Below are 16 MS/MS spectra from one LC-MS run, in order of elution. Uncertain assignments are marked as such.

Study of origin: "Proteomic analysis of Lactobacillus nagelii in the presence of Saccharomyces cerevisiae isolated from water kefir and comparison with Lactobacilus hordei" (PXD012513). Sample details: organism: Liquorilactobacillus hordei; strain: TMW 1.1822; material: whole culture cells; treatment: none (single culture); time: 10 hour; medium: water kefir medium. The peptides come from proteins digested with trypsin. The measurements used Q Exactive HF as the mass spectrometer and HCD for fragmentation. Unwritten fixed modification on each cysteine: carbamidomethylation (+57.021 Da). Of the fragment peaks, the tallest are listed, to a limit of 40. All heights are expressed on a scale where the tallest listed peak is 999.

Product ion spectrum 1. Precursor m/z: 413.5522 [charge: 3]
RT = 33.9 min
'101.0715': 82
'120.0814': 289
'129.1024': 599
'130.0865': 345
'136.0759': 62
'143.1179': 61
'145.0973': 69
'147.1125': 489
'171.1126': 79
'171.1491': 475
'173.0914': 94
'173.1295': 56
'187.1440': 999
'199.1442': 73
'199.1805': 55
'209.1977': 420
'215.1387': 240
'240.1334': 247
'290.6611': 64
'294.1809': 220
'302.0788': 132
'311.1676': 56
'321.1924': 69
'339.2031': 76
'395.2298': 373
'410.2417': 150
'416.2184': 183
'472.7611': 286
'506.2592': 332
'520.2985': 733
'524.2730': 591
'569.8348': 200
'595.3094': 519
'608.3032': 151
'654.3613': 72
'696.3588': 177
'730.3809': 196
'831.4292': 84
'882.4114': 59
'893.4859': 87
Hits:
1. QKVADTAETFK picked at isotope +1 [99%]
Protein: YtxH domain-containing protein (BSQ49_08330, A0A3S6QQA0) | Position in protein: 73-83
Assignments:
  101.07 a1
  120.08 immonium F
  129.10 y1-H2O
  130.09 y1-NH3
  143.12 internal VA-CO
  145.10 internal TA-CO
  147.11 y1
  171.11 internal VA
  173.09 internal TA
  240.13 b2-NH3
  294.18 y2
  339.20 b3-NH3
  395.23 y3
  410.24 b4-NH3
  506.26 y4-H2O
  524.27 y4
  595.31 y5
  696.36 y6
  882.41 y8

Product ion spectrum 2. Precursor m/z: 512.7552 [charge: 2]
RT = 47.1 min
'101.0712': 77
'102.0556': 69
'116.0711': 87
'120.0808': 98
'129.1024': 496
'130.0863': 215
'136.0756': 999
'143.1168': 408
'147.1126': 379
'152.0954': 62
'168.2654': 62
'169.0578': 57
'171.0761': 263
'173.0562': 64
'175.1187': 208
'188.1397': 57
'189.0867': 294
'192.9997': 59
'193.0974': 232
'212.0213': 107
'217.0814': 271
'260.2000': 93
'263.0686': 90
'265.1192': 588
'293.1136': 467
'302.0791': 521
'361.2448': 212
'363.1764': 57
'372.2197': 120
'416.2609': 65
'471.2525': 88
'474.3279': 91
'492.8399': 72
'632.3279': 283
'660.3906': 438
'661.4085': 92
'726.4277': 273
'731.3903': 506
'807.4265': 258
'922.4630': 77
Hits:
1. TDM(+15.99)GELTLK picked at isotope +1 [99%]
Protein: Lysine--tRNA ligase (lysS, A0A3Q8CDI8) | Position in protein: 117-125
Assignments:
  102.06 immonium E
  129.10 y1-H2O
  130.09 y1-NH3
  147.11 y1
  189.09 a2
  217.08 b2
  260.20 y2
  361.24 y3
  474.33 y4
  660.39 y6
  807.43 y7

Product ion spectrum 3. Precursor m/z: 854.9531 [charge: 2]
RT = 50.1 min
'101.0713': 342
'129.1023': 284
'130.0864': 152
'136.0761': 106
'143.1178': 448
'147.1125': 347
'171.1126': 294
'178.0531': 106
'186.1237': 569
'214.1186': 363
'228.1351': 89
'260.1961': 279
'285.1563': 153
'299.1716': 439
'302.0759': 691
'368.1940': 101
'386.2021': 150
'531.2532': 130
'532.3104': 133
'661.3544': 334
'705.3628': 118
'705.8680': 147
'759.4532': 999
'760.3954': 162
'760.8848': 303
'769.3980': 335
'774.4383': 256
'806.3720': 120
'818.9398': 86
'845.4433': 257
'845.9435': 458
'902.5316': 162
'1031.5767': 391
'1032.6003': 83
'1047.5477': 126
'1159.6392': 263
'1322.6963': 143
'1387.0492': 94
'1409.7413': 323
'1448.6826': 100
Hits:
1. AVQSYQEKIENGTIK picked at isotope +1 [99%]
Protein: BMP family ABC transporter substrate-binding protein (BSQ49_11380, A0A3Q8CY96) | Position in protein: 322-336
Assignments:
  101.07 immonium Q
  129.10 y1-H2O
  130.09 y1-NH3
  136.08 immonium Y
  143.12 a2
  147.11 y1
  171.11 b2
  228.14 internal VQ
  260.20 y2
  299.17 b3
  368.19 b4-H2O
  386.20 b4
  531.25 b5-H2O
  532.31 y5
  661.35 y6
  705.36 y12 2+
  705.87 y12 2+ 13C
  760.40 y13-H2O 2+
  760.88 y13-NH3 2+
  769.40 y13 2+
  774.44 y7
  806.37 b7
  818.94 y14 2+
  845.44 prec-H2O 2+
  845.94 prec-NH3 2+
  902.53 y8
  1031.58 y9
  1047.55 b9
  1159.64 y10
  1322.70 y11
  1409.74 y12
  1448.68 b13

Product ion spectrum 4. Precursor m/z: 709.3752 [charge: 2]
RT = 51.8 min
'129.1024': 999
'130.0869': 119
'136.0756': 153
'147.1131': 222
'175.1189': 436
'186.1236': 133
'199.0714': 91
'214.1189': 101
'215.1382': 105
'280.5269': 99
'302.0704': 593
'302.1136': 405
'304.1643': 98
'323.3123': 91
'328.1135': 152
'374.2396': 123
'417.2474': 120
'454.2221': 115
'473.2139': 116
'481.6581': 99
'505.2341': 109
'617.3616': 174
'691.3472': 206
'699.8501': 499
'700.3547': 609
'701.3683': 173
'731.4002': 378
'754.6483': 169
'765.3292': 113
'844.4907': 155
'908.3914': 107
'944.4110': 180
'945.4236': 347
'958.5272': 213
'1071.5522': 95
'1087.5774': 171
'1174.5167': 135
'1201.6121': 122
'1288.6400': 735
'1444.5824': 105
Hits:
1. KSNENINSIIER picked at isotope +1 [99%]
Protein: PTS EIIA type-4 domain-containing protein (BSQ49_12350, A0A3Q8CZL6) | Position in protein: 104-115
Assignments:
  175.12 y1
  304.16 y2
  417.25 y3
  617.36 y5
  700.35 prec-NH3 2+
  731.40 y6
  844.49 y7
  958.53 y8
  1087.58 y9
  1201.61 y10
  1288.64 y11

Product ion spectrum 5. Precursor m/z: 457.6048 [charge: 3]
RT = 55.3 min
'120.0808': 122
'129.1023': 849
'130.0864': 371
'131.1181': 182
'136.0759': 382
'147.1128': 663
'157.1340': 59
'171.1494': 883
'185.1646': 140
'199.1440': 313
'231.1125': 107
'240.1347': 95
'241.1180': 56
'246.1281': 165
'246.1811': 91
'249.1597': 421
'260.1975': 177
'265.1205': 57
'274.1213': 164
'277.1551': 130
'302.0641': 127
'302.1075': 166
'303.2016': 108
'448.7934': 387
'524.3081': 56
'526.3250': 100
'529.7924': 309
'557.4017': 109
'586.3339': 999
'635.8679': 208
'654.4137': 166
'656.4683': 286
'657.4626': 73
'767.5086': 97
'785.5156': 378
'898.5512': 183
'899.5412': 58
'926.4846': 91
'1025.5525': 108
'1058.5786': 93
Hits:
1. VVLCTGRPLAGVK picked at isotope +1 [99%]
Protein: Hydrolase (BSQ49_05860, A0A3S6QP41) | Position in protein: 39-51
Assignments:
  129.10 y1-H2O
  130.09 y1-NH3
  147.11 y1
  171.15 a2
  199.14 b2
  246.13 internal LC-CO
  246.18 y2
  274.12 internal LC
  303.20 y3
  529.79 y10 2+
  586.33 y11 2+
  635.87 y12 2+
  898.55 y9
  1058.58 y10

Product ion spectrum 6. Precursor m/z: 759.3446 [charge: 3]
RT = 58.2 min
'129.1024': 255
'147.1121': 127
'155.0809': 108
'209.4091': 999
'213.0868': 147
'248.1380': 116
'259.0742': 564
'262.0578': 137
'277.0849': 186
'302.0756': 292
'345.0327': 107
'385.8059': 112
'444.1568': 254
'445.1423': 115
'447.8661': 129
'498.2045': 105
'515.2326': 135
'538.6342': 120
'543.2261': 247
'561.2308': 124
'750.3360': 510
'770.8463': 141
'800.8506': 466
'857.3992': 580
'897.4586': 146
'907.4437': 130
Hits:
1. EM(+15.99)ANVITDDNDHDGVATAIEK picked at isotope +2 [90%]
Protein: Hydrolase (BSQ49_00750, A0A3S6QRL5) | Position in protein: 255-275
Assignments:
  129.10 y1-H2O
  147.11 y1
  213.09 b2-CH4SO
  259.07 b2-H2O
  277.08 b2
  444.16 b4-H2O
  445.14 b4-NH3
  543.23 b5-H2O
  561.23 b5
  750.34 y14 2+
  800.85 y15 2+
  857.40 y16 2+

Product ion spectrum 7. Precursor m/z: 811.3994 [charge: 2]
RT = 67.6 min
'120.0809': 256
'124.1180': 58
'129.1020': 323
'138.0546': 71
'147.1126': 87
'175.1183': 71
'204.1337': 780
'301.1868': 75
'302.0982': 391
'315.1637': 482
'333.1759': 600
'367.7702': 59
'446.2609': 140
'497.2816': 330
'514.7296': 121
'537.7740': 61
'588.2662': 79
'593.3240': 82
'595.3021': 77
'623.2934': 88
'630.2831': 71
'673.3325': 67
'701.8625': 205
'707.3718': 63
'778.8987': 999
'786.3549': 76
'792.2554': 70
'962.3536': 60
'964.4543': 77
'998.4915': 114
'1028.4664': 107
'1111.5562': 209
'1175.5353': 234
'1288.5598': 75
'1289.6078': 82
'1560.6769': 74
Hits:
1. AM(+15.99)GPHLYQNFIEGK picked at isotope +1 [99%]
Protein: Glutamine synthetase (BSQ49_07685, A0A3Q8CEV0) | Position in protein: 411-424
Assignments:
  120.08 immonium F
  129.10 y1-H2O
  147.11 y1
  204.13 y2
  315.16 y3-H2O
  333.18 y3
  446.26 y4
  514.73 b9 2+
  588.27 b10 2+
  593.32 y5
  595.30 a6
  623.29 b6
  701.86 y12 2+
  707.37 y6
  778.90 prec-CH4SO 2+
  786.35 b7
  964.45 b9-CH4SO
  998.49 y8
  1028.47 b9
  1111.56 y9
  1175.54 b10

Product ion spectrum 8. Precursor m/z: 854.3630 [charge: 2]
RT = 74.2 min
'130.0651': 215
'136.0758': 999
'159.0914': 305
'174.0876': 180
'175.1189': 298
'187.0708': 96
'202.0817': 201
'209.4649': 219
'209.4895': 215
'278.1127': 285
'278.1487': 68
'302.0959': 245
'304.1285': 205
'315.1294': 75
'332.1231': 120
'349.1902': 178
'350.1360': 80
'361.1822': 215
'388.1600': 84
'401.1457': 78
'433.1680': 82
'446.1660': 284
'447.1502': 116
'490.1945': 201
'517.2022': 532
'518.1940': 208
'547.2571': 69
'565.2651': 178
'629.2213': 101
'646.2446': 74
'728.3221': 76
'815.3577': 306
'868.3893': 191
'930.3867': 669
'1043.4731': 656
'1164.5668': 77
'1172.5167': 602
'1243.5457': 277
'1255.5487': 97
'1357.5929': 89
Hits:
1. EGYNAELDSYTDAMK picked at isotope +1 [99%]
Protein: DNA mismatch repair protein MutS (mutS, A0A3Q8CSI7) | Position in protein: 418-432
Assignments:
  136.08 immonium Y
  187.07 b2
  278.11 internal YN
  278.15 y2
  315.13 internal NAE
  332.12 b3-H2O
  349.19 y3
  350.14 b3
  446.17 b4-H2O
  447.15 b4-NH3
  517.20 b5-H2O
  518.19 b5-NH3
  547.26 y5-H2O
  565.27 y5
  646.24 b6-H2O
  728.32 y6
  815.36 y7
  930.39 y8
  1043.47 y9
  1172.52 y10
  1243.55 y11
  1357.59 y12

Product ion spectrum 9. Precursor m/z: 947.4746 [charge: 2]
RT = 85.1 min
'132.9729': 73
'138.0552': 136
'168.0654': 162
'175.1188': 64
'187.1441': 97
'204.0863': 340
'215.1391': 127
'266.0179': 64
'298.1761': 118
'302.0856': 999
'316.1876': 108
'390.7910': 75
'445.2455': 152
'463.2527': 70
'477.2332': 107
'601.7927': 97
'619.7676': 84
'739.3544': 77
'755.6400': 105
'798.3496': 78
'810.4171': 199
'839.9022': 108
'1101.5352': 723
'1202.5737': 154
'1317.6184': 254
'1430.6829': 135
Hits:
1. TITFLDTPGHAAFTNMR picked at isotope +1 [99%]
Protein: Translation initiation factor IF-2 (infB, A0A3S6QUA8) | Position in protein: 342-358
Assignments:
  175.12 y1
  187.14 a2
  215.14 b2
  298.18 b3-H2O
  316.19 b3
  445.25 b4-H2O
  463.25 b4
  477.23 internal TFLD
  601.79 y11 2+
  739.35 y6
  839.90 y15 2+
  1101.54 y10
  1202.57 y11
  1317.62 y12
  1430.68 y13

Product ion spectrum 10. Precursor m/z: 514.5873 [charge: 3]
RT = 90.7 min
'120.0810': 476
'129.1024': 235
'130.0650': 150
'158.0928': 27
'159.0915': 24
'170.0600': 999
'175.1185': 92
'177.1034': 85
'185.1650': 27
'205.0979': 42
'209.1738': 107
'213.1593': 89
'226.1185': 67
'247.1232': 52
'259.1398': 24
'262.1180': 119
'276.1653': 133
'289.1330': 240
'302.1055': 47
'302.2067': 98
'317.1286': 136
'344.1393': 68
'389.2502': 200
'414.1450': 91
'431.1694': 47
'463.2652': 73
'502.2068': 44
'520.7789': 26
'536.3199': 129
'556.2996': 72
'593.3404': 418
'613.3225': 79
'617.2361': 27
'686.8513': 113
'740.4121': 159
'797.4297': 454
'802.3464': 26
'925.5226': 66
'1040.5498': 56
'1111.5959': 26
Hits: unidentified

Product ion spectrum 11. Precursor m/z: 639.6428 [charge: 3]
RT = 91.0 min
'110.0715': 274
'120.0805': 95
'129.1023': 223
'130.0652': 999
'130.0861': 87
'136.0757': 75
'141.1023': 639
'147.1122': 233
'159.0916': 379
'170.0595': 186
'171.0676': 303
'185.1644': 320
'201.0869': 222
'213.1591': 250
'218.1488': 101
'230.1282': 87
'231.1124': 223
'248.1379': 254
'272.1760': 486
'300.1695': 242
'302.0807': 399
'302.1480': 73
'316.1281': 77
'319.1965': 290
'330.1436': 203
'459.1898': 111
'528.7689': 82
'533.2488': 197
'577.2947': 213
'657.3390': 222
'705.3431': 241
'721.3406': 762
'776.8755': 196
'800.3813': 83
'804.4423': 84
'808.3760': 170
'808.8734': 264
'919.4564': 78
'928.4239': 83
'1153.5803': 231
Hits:
1. IWWEM(+15.99)PHDGESLVTAK picked at isotope +2 [98%]
Protein: Valine--tRNA ligase (valS, A0A3Q8CCW3) | Position in protein: 712-727
Assignments:
  110.07 immonium H
  129.10 y1-H2O
  130.09 y1-NH3
  147.11 y1
  159.09 immonium W
  218.15 y2
  272.18 a2
  300.17 b2
  319.20 y3
  528.77 y10 2+
  577.29 y11 2+
  804.44 y8
  808.38 y14 2+
  808.87 y14 2+ 13C
  1153.58 y11

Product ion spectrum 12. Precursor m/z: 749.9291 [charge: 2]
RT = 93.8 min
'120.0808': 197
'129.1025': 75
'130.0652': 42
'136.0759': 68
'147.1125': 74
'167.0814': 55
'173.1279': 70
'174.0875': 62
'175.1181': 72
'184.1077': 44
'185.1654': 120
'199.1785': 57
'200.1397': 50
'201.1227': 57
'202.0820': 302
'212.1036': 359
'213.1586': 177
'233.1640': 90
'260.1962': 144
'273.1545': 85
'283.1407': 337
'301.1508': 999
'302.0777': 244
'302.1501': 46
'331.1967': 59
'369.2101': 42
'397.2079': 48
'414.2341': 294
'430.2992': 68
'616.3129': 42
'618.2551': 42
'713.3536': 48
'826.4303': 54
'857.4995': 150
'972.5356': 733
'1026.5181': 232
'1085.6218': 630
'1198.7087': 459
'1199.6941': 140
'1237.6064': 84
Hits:
1. NSVLLN(+0.98)GLQEGLLK [99%]
Precursor error: +2.3 ppm | Protein: Lactate dehydrogenase (BSQ49_08860, A0A3Q8CCS4) | Position in protein: 232-245
Assignments:
  129.10 y1-H2O
  147.11 y1
  174.09 a2
  185.17 internal VL-CO
  202.08 b2
  213.16 internal VL
  260.20 y2
  273.15 a3
  283.14 b3-H2O
  301.15 b3
  397.21 b4-NH3
  414.23 b4
  430.30 y4
  857.50 y8
  972.54 y9
  1085.62 y10
  1198.71 y11

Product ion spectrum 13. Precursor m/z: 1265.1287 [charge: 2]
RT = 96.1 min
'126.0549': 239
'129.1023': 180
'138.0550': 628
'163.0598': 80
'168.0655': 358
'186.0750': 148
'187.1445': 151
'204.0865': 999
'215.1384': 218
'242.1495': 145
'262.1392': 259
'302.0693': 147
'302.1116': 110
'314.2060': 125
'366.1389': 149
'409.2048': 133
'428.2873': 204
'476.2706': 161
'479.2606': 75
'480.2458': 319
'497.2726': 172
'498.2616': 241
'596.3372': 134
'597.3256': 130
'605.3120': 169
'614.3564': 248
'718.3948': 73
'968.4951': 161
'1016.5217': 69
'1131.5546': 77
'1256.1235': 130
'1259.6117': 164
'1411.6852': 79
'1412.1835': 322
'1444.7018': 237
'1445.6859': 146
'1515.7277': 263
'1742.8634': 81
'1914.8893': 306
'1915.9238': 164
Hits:
1. QITTAVGDGGIAGQGAYSYLETLKD picked at isotope +1 [99%]
Protein: Thioredoxin reductase (BSQ49_03090, A0A3S6QMV8) | Position in protein: 285-309
Assignments:
  242.15 b2
  262.14 y2
  476.27 y4
  497.27 b5-H2O
  596.34 b6-H2O
  597.33 b6-NH3
  605.31 y5
  614.36 b6
  718.39 y6
  968.50 y8
  1131.55 y9
  1256.12 prec-NH3 2+
  1259.61 y11
  1444.70 y13
  1515.73 y14
  1742.86 y17
  1914.89 y19

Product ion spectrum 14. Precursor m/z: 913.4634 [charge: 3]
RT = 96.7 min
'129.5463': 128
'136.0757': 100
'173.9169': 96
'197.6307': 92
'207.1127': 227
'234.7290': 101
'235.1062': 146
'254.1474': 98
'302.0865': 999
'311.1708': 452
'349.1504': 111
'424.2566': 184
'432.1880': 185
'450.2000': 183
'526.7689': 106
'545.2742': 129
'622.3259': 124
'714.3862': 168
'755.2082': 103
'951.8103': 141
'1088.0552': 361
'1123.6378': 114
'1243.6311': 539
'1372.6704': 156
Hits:
1. SFNTIYGQEILVEPEGVFPEKGAGR picked at isotope +1 [90%]
Protein: Tryptophan--tRNA ligase (trpS, A0A3S6QNF2) | Position in protein: 167-191
Assignments:
  136.08 immonium Y
  207.11 a2
  235.11 b2
  349.15 b3
  432.19 b4-H2O
  450.20 b4
  545.27 b5-H2O
  622.33 y12 2+
  714.39 y7
  1088.06 y20 2+
  1243.63 y12
  1372.67 y13

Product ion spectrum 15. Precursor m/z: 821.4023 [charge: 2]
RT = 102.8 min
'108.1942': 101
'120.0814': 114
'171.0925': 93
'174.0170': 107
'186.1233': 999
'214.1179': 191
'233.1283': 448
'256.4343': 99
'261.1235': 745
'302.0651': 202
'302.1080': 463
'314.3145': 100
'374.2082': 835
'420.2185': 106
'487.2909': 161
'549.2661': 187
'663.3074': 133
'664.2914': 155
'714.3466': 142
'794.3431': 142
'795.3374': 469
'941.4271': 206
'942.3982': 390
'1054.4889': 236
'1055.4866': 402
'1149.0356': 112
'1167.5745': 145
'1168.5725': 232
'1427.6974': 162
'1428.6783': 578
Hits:
1. NVPYLLFMN(+0.98)EGSTR [98%]
Precursor error: +2.0 ppm | Protein: Fructosamine deglycase (BSQ50_11620, A0A3Q8D1D1) | Position in protein: 235-248
Assignments:
  120.08 immonium F
  186.12 a2
  214.12 b2
  233.13 internal PY-CO
  261.12 internal PY
  374.21 internal PYL
  420.22 y4
  487.29 internal PYLL
  549.27 y5
  664.29 y6
  795.34 y7
  942.40 y8
  1055.49 y9
  1168.57 y10
  1428.68 y12

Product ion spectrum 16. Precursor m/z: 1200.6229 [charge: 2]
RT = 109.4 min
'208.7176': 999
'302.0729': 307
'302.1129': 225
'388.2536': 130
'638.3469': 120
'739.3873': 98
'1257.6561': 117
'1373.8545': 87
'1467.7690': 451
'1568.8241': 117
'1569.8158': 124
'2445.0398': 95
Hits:
1. IFNGDQGVTPIYQQVTSYLQK picked at isotope +1 [80%]
2. IFN(+0.98)GDQGVTPIYQQVTSYLQK [5%]
Protein: Peptide ABC transporter substrate-binding protein (BSQ49_02080, A0A3S6QMC4) | Position in protein: 500-520
Assignments under the best match:
  388.25 y3
  638.35 y5
  739.39 y6
  1257.66 y10
  1467.77 y12
  1568.82 y13
  1569.82 y13 13C